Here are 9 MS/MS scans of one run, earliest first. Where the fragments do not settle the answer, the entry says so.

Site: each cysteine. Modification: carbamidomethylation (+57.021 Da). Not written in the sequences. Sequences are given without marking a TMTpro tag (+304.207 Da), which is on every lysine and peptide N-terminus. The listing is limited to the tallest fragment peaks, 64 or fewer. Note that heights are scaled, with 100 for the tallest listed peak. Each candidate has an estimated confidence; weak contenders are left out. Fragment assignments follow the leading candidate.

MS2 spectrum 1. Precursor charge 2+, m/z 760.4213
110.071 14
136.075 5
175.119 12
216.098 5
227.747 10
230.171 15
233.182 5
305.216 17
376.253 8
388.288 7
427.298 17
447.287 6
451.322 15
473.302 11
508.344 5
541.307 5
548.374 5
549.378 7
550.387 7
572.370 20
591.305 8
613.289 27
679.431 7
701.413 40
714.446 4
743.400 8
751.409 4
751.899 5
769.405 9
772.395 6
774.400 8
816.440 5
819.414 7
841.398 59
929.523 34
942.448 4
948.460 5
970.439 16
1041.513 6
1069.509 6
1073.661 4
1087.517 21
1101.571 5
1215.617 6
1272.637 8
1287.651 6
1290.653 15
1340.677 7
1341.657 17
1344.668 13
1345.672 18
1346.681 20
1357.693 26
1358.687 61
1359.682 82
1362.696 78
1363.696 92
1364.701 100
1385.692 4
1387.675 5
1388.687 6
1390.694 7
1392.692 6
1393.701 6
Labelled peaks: 841.398 b(5), 929.523 y(5), 305.216 intact tag, 970.439 b(6), 451.322 y(1), 591.305 b(3), 679.431 y(3), 550.387 y(2), 1069.509 b(7), 1041.513 a(7), 1101.571 y(7), 816.440 y(4), 751.899 prec-17(2+), 942.448 a(6), 751.409 prec-18(2+)
Proposed peptide: NGDLDEVK with a sodium ion in place of a proton (+21.982 Da); the site is not settled [very likely, 90%]
Protein match: Myotrophin (MTPN, P58546); Location: 12-19

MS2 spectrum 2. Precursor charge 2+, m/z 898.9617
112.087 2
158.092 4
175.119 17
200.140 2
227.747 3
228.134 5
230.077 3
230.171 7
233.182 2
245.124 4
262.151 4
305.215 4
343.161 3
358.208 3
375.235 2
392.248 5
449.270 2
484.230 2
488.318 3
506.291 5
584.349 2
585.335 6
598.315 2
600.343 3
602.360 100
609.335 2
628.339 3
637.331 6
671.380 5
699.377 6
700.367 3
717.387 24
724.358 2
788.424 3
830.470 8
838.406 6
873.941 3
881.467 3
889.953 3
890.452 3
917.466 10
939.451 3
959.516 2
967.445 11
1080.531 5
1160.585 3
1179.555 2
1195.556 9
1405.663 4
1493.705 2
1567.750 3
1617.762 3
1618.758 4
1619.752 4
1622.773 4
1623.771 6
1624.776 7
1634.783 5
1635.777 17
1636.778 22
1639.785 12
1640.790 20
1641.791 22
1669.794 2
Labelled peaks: 602.360 y(5), 717.387 y(6), 175.119 y(1), 967.445 b(7), 1195.556 b(9), 830.470 y(7), 585.335 y(5)-17, 699.377 y(6)-18, 637.331 b(4), 838.406 b(6), 392.248 b(1), 228.134 internal NI, 1080.531 b(8), 506.291 b(3), 305.215 intact tag, 158.092 y(1)-17, 1405.663 y(13), 245.124 y(2)-17, 262.151 y(2), 890.452 prec-17(2+), 488.318 y(4), 700.367 y(6)-17, 358.208 y(3)-17, 1160.585 y(10), 343.161 internal LN[+0.9840]N, 230.077 internal N[+0.9840]N, 889.953 prec-18(2+), 939.451 a(7), 724.358 b(5), 584.349 y(5)-18, 449.270 b(2), 112.087 imm. R-17, 609.335 a(4), 959.516 y(8), 200.140 internal NI-28, 375.235 y(3)
Proposed peptide: SGGMSNELN[+0.9840]NIISR [near certain, 99%]
Molecular formula: C67[13C]7H126N20[15N]2O27S; Calculated mass: 1795.9059 Da; Share of listed intensity explained: 61%; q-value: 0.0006; Protein match: ATP-citrate synthase (ACLY, P53396); Location: 663-676

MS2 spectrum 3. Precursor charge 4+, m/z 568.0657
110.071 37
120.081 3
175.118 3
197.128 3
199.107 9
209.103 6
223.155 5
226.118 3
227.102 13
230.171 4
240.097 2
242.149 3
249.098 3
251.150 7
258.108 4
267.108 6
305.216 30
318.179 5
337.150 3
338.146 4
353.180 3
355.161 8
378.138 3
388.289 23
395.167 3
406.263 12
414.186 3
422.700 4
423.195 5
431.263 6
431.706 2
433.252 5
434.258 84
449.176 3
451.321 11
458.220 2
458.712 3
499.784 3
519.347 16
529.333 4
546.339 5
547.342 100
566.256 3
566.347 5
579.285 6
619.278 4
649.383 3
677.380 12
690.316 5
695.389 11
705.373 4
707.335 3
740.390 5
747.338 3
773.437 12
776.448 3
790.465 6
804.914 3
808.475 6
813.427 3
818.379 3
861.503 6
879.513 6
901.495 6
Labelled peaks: none made
Proposed peptide: not identified

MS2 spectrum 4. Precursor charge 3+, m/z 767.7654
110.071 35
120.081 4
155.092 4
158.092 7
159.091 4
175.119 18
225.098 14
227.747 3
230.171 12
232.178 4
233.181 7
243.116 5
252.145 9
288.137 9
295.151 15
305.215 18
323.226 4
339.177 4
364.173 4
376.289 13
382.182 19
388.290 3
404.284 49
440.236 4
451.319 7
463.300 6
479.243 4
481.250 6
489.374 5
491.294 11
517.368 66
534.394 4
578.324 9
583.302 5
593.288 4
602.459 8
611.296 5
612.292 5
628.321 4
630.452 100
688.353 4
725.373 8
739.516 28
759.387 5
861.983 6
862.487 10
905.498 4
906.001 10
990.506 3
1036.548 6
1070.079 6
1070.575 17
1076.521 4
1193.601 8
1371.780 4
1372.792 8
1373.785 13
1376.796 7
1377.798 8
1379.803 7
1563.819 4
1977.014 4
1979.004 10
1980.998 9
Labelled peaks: 110.071 imm. H, 305.215 intact tag, 175.119 y(1), 491.294 b(1), 862.487 y(12)(2+) isotope, 906.001 y(13)(2+) isotope, 578.324 b(2), 1193.601 y(10), 158.092 y(1)-17, 463.300 a(1), 861.983 y(12)(2+), 759.387 y(6), 905.498 y(13)(2+), 159.091 imm. W, 120.081 imm. F, 688.353 y(5), 440.236 y(3)
Proposed peptide: WSPKGTYLATFHQR picked at isotope +1 [very likely, 90%]
Molecular formula: C95[13C]14H164N24[15N]4O26; Calculated mass: 2299.2723 Da; Share of listed intensity explained: 23%; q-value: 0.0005; Protein match: Eukaryotic translation initiation factor 3 subunit B (EIF3B, P55884); Location: 342-355

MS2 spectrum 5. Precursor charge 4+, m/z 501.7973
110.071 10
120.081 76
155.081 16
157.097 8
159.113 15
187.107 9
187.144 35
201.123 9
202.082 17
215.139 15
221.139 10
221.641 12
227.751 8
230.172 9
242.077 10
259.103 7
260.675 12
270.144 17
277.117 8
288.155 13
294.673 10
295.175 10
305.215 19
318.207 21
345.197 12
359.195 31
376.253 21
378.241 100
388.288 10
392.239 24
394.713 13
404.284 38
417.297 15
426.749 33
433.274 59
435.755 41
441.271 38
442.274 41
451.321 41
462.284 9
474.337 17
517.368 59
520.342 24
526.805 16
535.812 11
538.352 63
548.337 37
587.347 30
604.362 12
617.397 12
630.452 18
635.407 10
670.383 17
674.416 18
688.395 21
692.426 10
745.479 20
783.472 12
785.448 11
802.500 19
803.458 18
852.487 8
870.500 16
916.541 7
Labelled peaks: 538.352 y(2), 433.274 b(2), 451.321 y(1), 587.347 b(4), 520.342 y(2)-18, 376.253 b(1), 318.207 y(3)(2+), 688.395 b(5), 305.215 intact tag, 803.458 y(5)-18, 674.416 y(4)-18, 670.383 b(5)-18, 270.144 internal S[-18.0106]VT, 870.500 b(7), 260.675 y(2)-18(2+), 783.472 b(6)-18, 617.397 y(3)-18, 635.407 y(3), 692.426 y(4), 852.487 b(7)-18, 916.541 y(6)-18
Proposed peptide: AGPGTLS[-18.0106]VTIEGPSK [toss-up, 50%]; AGPGT[-18.0106]LSVTIEGPSK [long shot, 20%]; AGPGTLSVTIE[-18.0106]GPSK [long shot, 10%]
The site of the modification is ambiguous.

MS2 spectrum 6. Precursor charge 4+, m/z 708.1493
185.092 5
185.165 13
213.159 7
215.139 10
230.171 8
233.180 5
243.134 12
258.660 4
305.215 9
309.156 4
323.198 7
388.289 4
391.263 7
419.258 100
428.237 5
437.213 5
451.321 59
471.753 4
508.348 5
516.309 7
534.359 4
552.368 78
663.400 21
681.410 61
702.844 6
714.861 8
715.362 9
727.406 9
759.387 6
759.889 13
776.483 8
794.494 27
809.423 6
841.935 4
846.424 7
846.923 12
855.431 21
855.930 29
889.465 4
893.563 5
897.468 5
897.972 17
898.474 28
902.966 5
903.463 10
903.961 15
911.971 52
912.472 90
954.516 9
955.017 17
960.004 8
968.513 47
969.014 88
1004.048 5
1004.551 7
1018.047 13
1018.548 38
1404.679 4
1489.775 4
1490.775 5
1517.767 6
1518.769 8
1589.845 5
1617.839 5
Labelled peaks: 419.258 b(1), 912.472 b(14)(2+) isotope, 969.014 b(15)(2+) isotope, 552.368 y(2), 681.410 y(3), 451.321 y(1), 911.971 b(14)(2+), 968.513 b(15)(2+), 1018.548 b(16)(2+) isotope, 855.930 b(13)(2+) isotope, 794.494 y(4), 855.431 b(13)(2+), 663.400 y(3)-18, 903.961 b(14)-17(2+) isotope, 1018.047 b(16)(2+), 185.165 internal LV-28, 846.923 b(13)-17(2+), 243.134 internal IE, 903.463 b(14)-17(2+), 215.139 internal IE-28, 727.406 b(4), 715.362 b(10)(2+) isotope, 305.215 intact tag, 714.861 b(10)(2+), 960.004 b(15)-17(2+), 776.483 y(4)-18, 846.424 b(13)-18(2+), 516.309 b(2), 391.263 a(1), 213.159 internal LV, 185.092 internal PS, 902.966 b(14)-18(2+), 437.213 internal PPNQ, 893.563 y(5), 309.156 internal PPN, 534.359 y(2)-18
Proposed peptide: NPPNQSSNERPPSLLVIETK picked at isotope +1 [very likely, 90%]
Molecular formula: C111[13C]14H208N30[15N]4O39; Calculated mass: 2827.5689 Da; Share of listed intensity explained: 81%; Protein match: U2 snRNP-associated SURP motif-containing protein (U2SURP, O15042); Location: 169-188

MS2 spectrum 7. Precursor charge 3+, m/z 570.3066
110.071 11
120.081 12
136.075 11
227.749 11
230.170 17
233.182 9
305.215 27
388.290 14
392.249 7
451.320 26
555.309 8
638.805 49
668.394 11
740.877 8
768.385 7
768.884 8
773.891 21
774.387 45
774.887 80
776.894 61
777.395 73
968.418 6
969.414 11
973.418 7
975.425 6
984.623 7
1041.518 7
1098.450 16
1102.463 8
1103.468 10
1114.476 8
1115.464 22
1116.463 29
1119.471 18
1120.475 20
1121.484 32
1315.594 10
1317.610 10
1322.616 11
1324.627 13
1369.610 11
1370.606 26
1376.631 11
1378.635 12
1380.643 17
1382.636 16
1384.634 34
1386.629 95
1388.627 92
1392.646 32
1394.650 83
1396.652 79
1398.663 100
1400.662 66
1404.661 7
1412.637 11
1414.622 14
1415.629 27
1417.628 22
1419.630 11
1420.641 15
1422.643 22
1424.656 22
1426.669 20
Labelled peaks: none made
Proposed peptide: no peptide assigned

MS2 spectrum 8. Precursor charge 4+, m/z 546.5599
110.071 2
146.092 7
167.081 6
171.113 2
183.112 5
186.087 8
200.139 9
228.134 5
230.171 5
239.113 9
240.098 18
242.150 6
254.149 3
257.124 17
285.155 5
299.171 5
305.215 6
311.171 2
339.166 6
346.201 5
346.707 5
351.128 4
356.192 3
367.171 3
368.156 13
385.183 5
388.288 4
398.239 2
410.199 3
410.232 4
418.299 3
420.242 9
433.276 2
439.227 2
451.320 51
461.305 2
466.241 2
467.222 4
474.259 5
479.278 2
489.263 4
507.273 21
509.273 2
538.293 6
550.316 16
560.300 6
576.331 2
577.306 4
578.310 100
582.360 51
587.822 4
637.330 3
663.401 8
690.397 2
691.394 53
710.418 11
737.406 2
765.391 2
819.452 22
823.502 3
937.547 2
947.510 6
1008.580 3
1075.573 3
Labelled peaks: 578.310 b(3), 691.394 b(4), 451.320 y(1), 582.360 y(2), 819.452 b(5), 507.273 b(2), 257.124 internal QQ, 550.316 a(3), 710.418 y(3), 200.139 internal QV-28, 420.242 b(1), 186.087 internal AN, 663.401 a(4), 947.510 b(6), 560.300 b(3)-18, 242.150 internal IQ, 305.215 intact tag, 299.171 internal QVA, 228.134 internal QV, 285.155 internal VAN, 385.183 internal QQQ, 489.263 b(2)-18, 356.192 internal QQV, 1075.573 b(7), 823.502 y(4), 1008.580 y(6), 171.113 internal VA, 479.278 a(2), 937.547 y(5), 398.239 internal VANL
Proposed peptide: DSAIQQQVANLQMK picked at isotope +1 [near certain, 99%]
Molecular formula: C81[13C]14H162N22[15N]4O29S; Calculated mass: 2181.2073 Da; Share of listed intensity explained: 74%; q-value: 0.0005; Protein match: Cytoplasmic dynein 1 heavy chain 1 (DYNC1H1, Q14204); Location: 1229-1242

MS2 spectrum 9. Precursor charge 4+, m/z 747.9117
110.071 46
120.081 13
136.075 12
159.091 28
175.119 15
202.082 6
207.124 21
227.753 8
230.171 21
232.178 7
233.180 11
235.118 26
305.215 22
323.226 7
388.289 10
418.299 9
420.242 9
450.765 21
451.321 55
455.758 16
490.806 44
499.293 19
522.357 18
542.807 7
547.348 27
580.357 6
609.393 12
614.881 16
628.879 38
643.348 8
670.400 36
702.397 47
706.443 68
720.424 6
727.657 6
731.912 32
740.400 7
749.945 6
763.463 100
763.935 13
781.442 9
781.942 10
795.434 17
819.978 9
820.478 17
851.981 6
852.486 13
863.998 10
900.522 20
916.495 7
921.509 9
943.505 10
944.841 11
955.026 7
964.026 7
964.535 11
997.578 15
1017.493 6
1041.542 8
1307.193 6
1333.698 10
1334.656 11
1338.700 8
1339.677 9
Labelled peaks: 763.463 y(5), 706.443 y(4), 451.321 y(1), 702.397 b(6)(2+), 110.071 imm. H, 490.806 b(3)(2+), 628.879 b(5)(2+), 159.091 imm. W, 547.348 b(4)(2+), 235.118 internal PH, 305.215 intact tag, 207.124 internal PH-28, 450.765 y(6)(2+), 900.522 y(6), 499.293 y(7)(2+), 522.357 y(2), 795.434 b(7)(2+), 997.578 y(7), 852.486 b(8)(2+) isotope, 609.393 y(3), 136.075 imm. Y, 943.505 b(10)-18(2+), 643.348 y(10)(2+), 542.807 y(8)(2+), 202.082 internal SN, 851.981 b(8)(2+)
Proposed peptide: KQDLYM[+15.9949]WLSNSPHGPSAK picked at isotope +1 [near certain, 98%]
Molecular formula: C116[13C]21H214N28[15N]6O37S; Calculated mass: 2986.6156 Da; Share of listed intensity explained: 63%; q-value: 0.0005; Protein match: Ribosome biogenesis protein BRX1 homolog (BRIX1, Q8TDN6); Location: 123-140

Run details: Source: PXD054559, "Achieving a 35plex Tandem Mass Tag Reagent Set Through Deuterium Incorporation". The sample under study is from Homo sapiens. Cell lysis in 8 M urea/EPPS, reduction (TCEP), alkylation (iodoacetamide), chloroform-methanol precipitation, Lys-C/trypsin digestion, TMTpro/TMTproD labelling with bridge channel, pooling, Sep-Pak desalting; Orbitrap Exploris 480 / Eclipse LC-MS/MS. Sample conditions: material: cells. Proteolytic enzyme: trypsin. Peptide fragmentation: HCD.